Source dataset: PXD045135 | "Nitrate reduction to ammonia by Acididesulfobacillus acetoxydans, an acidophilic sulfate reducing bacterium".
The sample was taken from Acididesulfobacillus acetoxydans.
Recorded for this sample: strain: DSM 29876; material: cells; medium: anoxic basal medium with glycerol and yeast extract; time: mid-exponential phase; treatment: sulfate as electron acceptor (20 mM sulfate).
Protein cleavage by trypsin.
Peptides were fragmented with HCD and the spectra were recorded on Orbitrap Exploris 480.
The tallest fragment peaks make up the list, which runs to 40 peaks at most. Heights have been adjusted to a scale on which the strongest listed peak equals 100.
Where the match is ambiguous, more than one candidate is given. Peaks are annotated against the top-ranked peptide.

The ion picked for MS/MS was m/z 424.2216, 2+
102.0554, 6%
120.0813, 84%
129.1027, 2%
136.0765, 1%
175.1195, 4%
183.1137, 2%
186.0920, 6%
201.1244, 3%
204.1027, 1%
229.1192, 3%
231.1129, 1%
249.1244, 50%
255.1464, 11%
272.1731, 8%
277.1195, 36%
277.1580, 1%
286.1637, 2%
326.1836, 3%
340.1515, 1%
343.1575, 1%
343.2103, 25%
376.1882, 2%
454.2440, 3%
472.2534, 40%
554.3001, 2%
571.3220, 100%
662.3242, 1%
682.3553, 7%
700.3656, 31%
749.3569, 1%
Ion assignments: 102.06 immonium E, 120.08 immonium F, 175.12 y1, 201.12 internal EV-CO, 229.12 internal EV, 249.12 a2, 255.15 y2-NH3, 272.17 y2, 277.12 b2, 277.16 y5-H2O 2+, 286.16 y5 2+, 326.18 y3-NH3, 343.21 y3, 376.19 b3, 454.24 y4-H2O, 472.25 y4, 554.30 y5-NH3, 571.32 y5, 682.36 y6-H2O, 700.37 y6
Putative peptide: FEVEAPR - near certain, 99%
Monoisotopic mass: 846.4236 Da
Precursor mass error: +6.0 ppm
Intensity explained: 96%
Bond coverage: 6 of 6
Organism: Acididesulfobacillus acetoxydans
Precursor neutral mass: 846.429 Da